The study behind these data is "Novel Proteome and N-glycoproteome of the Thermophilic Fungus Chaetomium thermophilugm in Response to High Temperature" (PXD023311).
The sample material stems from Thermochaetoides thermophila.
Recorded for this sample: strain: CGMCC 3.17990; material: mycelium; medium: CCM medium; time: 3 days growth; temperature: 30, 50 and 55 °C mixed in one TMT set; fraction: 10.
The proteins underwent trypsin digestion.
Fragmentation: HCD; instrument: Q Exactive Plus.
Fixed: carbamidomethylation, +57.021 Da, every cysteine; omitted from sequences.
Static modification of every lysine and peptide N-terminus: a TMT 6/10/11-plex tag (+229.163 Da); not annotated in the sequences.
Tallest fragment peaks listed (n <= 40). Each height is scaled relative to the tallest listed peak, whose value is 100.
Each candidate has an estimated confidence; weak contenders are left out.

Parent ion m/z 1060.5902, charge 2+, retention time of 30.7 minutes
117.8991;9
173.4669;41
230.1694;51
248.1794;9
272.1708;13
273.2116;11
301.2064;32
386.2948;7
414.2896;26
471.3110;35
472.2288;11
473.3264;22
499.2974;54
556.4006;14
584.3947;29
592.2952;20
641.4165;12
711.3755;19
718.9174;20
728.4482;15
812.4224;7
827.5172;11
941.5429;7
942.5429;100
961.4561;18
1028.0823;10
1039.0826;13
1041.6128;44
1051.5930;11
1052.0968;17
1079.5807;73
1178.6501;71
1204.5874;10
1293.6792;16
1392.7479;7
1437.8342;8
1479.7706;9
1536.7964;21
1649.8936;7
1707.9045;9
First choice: ALGIGSVDVPGLTPDNLPR
Probability: 0.90
Modifications: only the fixed ones
Calculated mass: 2119.1840 Da
Mass error: -8.6 ppm
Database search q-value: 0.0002
Organism: Chaetomium thermophilum
Assigned peaks: 272.1708 y2; 499.2974 y4; 711.3755 y6; 812.4224 y7; 1079.5807 y10; 1178.6501 y11; 1293.6792 y12; 1392.7479 y13; 1479.7706 y14; 1536.7964 y15; 1649.8936 y16; 301.2064 b1; 414.2896 b2; 471.3110 b3; 584.3947 b4; 641.4165 b5; 728.4482 b6; 827.5172 b7; 942.5429 b8; 1041.6128 b9; 273.2116 a1; 386.2948 a2; 556.4006 a4; 1051.5930 precursor-18(2+); 230.1694 intact tag; 1052.0968 precursor-18(2+) isotope